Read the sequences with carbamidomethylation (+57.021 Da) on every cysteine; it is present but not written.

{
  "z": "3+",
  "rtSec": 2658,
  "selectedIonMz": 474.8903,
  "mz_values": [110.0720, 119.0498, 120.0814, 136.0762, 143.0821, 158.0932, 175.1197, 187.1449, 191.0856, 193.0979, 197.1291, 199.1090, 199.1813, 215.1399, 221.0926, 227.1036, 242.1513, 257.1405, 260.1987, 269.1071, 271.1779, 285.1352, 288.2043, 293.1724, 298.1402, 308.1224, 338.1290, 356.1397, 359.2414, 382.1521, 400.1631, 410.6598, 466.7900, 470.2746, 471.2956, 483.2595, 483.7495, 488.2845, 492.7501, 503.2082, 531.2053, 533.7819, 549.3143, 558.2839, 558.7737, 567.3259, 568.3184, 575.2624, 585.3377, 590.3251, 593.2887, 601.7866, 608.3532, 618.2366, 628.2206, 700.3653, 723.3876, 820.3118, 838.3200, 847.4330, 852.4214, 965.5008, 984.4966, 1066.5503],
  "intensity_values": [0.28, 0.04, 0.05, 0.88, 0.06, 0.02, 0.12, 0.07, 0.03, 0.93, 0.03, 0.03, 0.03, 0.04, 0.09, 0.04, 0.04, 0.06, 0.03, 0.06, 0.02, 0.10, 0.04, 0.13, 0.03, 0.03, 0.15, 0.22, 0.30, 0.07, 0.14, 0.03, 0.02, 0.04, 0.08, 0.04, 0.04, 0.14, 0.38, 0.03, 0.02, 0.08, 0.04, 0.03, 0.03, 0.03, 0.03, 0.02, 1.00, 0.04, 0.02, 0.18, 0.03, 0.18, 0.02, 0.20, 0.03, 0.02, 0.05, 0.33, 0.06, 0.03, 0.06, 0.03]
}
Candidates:
  GYSMHFDPEAIR [0.99]
PTMs: none
Calculated mass: 1421.6398 Da
From protein: BMP/retinoic acid-inducible neural-specific protein 3 (BRINP3, Q76B58)
Protein's organism: Homo sapiens
Observed mass: 1421.649 Da
Fragment assignments:
* 110.07 = imm H
* 120.08 = imm F
* 136.08 = imm Y
* 158.09 = y1-NH3
* 175.12 = y1
* 193.10 = a2
* 199.11 = int(PE-CO)
* 221.09 = b2
* 227.10 = int(PE)
* 257.14 = int(HF-CO)
* 269.11 = int(MH)
* 271.18 = y2-NH3
* 285.14 = int(HF)
* 288.20 = y2
* 293.17 = y5++
* 298.14 = int(PEA)
* 308.12 = b3
* 338.13 = int(SMH-H2O)
* 356.14 = int(SMH)
* 359.24 = y3
* 400.16 = int(HFD)
* 410.66 = b7-H2O++
* 470.27 = y4-H2O
* 483.75 = y8-H2O++
* 488.28 = y4
* 492.75 = y8++
* 503.21 = int(SMHF)
* 531.21 = int(MHFD)
* 567.33 = y5-H2O
* 585.34 = y5
* 601.79 = y10++
* 700.37 = y6
* 820.31 = b7-H2O
* 838.32 = b7
* 847.43 = y7
* 984.50 = y8

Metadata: Species: Homo sapiens. Fragmented using HCD.